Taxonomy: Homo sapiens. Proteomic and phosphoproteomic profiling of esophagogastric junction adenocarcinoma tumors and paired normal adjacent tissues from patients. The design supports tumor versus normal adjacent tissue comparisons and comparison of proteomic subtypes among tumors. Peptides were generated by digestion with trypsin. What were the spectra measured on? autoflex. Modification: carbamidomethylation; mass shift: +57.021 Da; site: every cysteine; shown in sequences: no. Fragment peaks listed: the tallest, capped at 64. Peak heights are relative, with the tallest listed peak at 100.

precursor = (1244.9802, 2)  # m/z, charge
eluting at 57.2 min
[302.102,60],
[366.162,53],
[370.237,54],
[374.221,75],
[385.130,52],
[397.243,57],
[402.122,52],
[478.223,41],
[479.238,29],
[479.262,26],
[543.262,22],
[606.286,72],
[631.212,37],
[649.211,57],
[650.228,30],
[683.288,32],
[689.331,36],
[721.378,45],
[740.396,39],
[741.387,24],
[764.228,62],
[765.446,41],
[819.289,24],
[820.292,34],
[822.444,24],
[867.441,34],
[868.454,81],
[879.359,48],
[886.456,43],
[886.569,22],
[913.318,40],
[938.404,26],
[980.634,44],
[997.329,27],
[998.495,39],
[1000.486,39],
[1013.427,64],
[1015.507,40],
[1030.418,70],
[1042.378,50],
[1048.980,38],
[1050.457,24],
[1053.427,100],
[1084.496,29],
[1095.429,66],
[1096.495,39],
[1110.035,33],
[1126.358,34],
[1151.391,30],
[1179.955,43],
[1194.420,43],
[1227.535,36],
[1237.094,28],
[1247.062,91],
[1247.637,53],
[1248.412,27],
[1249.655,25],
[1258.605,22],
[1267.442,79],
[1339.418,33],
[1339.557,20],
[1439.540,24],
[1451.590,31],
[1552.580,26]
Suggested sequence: N[Deamidated]ADMSEDMQQDAVDCATQAMEK
Est. probability: 85%
Modifications: deamidation on N1; Mass error: -1.6 ppm; Intensity explained: 19%; Cleavages seen: 8 of 21; From protein: Dynein light chain 2, cytoplasmic (DYNLL2, Q96FJ2); Location: 10-31; Order taken from the database: N1-D3, M4-E6, M8-Q10, D11-V13, C15-T17, A19-K22
Identified fragments:
* 478.22 = y4
* 606.29 = y5
* 938.40 = y8
* 1053.43 = y9
* 302.10 = b3
* 649.21 = b6
* 764.23 = b7
* 1151.39 = b10
* 689.33 = y6-H2O
* 1248.41 = b11-H2O